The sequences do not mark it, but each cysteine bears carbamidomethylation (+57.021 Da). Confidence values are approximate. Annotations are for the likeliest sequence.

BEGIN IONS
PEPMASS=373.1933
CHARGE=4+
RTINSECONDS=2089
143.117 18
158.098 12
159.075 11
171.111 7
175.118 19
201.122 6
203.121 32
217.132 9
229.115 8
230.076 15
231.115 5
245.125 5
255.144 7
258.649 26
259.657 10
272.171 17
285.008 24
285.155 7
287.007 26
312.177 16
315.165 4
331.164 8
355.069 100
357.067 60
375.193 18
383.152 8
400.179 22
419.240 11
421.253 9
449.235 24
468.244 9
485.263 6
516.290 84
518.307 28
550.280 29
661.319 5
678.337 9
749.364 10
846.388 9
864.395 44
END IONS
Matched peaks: {"y1": 175.12, "y2": 312.18, "y3": 449.24, "y4": 550.28, "y5": 678.34, "y6": 749.36, "y6(2+)": 375.19, "y7": 864.40, "b2": 171.11, "b3": 285.16, "b4": 400.18, "y5-17": 661.32, "y5-17(2+)": 331.16, "y7-18": 846.39, "b4-17": 383.15, "a2": 143.12}
Peptide: GLNDILDAQTHHR
Assignment confidence: very high, 99%
Not ruled out: none
Share of listed intensity explained: 32%
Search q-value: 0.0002
Protein match: P24-related-1, isoform A (p24-1, Q9VYT6)
Position in protein: 142-154

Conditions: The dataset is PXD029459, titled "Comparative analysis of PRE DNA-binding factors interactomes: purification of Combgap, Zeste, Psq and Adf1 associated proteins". Organism: Drosophila melanogaster. Experimental condition: strain: S2 cells; material: nuclear extract; extract: immunoprecipitation eluate. Digest: trypsin. MS/MS acquired on Orbitrap Fusion Lumos.